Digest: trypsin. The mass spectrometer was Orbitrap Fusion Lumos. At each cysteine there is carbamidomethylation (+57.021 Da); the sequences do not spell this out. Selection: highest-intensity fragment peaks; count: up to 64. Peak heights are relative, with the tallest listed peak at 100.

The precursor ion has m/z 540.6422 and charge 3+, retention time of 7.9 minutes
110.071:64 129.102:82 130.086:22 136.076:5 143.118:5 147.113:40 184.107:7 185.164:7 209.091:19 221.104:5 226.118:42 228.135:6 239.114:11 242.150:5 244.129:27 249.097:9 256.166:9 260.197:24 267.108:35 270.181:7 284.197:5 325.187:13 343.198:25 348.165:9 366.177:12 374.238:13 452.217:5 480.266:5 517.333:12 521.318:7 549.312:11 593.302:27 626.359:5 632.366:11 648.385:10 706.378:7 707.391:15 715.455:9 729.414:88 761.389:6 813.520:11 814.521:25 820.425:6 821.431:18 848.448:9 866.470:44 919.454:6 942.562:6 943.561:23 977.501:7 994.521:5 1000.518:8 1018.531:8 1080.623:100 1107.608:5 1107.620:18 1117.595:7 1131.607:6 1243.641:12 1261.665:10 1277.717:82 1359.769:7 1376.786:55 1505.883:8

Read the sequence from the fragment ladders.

Precursor at m/z 540.6422 and 3+, hence neutral mass 1618.905 Da.

y series, C-terminal residue first, counted from water plus a proton (19.018):
y1 147.113: +128.095 = K
y2 260.197: +113.084 = L/I
y(n) 517.333: +257.136 = maybe A + W, or E + K, or R + T; order not shown
y(n) 632.366: +115.033 = D
y(n) 729.414: +97.048 = P
y(n) 866.470: +137.056 = H
y(n) 994.521: +128.051 = Q
y(n) 1107.620: +113.099 = L/I
y(n) 1277.717: +170.097 = maybe A + V, or G + L/I; order not shown
y(n) 1376.786: +99.069 = V
From the final y ion to the full peptide (MH+): 243.13 = maybe D + K, or R + S; order not shown

From a start of one proton (1.007), the b ions read from the N-terminal end:
b2 244.129: +243.122 = maybe D + K, or R + S; order not shown
b3 343.198: +99.069 = V
b(n) 1261.665: +918.467 = a gap of unknown composition
Gap from the last b ion to MH+ - H2O: 340.24 = a gap of unknown composition

Joining the ladders at b 1261.665 and y 517.333: 158.08 = maybe A + S, or G + T; order not shown
Joining the ladders at b 1261.665 and y 260.197: 99.06 = V

These singly charged ions give only part of the sequence: [gap 243.122]V[gap 170.097]LQHPD[gap 158.08]VLK. Any L could be I.

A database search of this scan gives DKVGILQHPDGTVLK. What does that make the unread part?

Gap 243.122 -> DK (243.122)
Gap 170.097 -> GI (170.106)
Gap 158.08 -> GT (158.069)
The whole peptide comes to 1618.904 Da, against 1618.905 measured.

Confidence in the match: 0.99
Peak identities:
- 147.113: y1
- 260.197: y2
- 517.333: y5
- 632.366: y6
- 729.414: y7
- 866.470: y8
- 994.521: y9
- 1107.620: y10
- 1277.717: y12
- 1376.786: y13
- 244.129: b2
- 343.198: b3
- 1261.665: b12
- 129.102: y1-H2O
- 130.086: y1-NH3
- 977.501: y9-NH3
- 1359.769: y13-NH3
- 226.118: b2-H2O
- 325.187: b3-H2O
- 1243.641: b12-H2O
- 242.150: internal-LQ
- 270.181: internal-VGI
- 284.197: internal-GIL
- 110.071: H immonium
Probably mixed in: HEVININLK, 2+, precursor 540.31. Ions: b2 267.108, b3 366.177, y3 374.238, b5 593.302, y7 813.520, b7 820.425, y8 942.562